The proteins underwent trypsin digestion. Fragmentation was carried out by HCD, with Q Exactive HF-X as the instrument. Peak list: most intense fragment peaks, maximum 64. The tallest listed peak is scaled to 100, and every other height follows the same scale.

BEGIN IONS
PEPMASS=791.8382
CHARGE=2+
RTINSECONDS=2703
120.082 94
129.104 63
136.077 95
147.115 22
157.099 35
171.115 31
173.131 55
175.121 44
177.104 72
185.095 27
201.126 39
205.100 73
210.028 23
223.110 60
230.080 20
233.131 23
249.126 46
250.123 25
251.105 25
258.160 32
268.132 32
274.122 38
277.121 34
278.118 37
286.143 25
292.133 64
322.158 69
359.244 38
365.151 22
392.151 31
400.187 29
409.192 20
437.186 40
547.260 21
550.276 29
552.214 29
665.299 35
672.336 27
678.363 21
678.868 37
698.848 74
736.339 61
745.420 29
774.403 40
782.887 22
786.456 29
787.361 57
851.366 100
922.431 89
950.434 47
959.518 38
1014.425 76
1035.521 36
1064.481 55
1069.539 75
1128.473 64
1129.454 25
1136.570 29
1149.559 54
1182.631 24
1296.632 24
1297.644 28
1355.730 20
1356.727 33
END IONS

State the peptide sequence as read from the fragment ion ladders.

Charge 2+ and m/z 791.8382 put the neutral mass of the precursor at 1581.662 Da.

Start at 19.018 (water plus a proton) and follow the y series from the C-terminus:
y1 175.121: +156.103 = R
y2 322.158: +147.037 = M(+15.99)
y3 437.186: +115.028 = D
y4 550.276: +113.090 = L/I
y5 665.299: +115.023 = D
y6 736.339: +71.040 = A
y7 851.366: +115.027 = D
y8 1014.425: +163.059 = Y
y9 1128.473: +114.048 = N
Beyond the last y ion, up to the whole peptide (MH+): 454.20 = an unresolved gap

For the b series, read from the N-terminus and start from a proton (1.007):
b2 205.100: +204.093 = perhaps F + G (order unknown)
b3 292.133: +87.033 = S

Across the two ladders, b 292.133 to the complement of y 1128.473: 163.07 = Y

Sequence with mass gaps: {204.093}SYNYDADLDM[Oxidation]R. Leu and Ile weigh the same, so both are written L.

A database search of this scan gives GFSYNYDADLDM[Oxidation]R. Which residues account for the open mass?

- GF: calculated 204.090, observed 204.093
Its calculated mass is 1581.641 Da, and the precursor gives 1581.662.

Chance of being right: 0.99
Ions assigned: 851.366 [y7] | 136.077 [immonium Y] | 120.082 [immonium F] | 1014.425 [y8] | 205.100 [b2] | 177.104 [a2] | 322.158 [y2] | 292.133 [b3] | 1128.473 [y9] | 736.339 [y6] | 1064.481 [y9-64] | 950.434 [y8-64] | 175.121 [y1] | 437.186 [y3] | 274.122 [b3-18] | 665.299 [y5] | 258.160 [y2-64] | 550.276 [y4] | 552.214 [b5-17] | 672.336 [y6-64] | 1129.454 [b10-17] | 365.151 [int. SYN]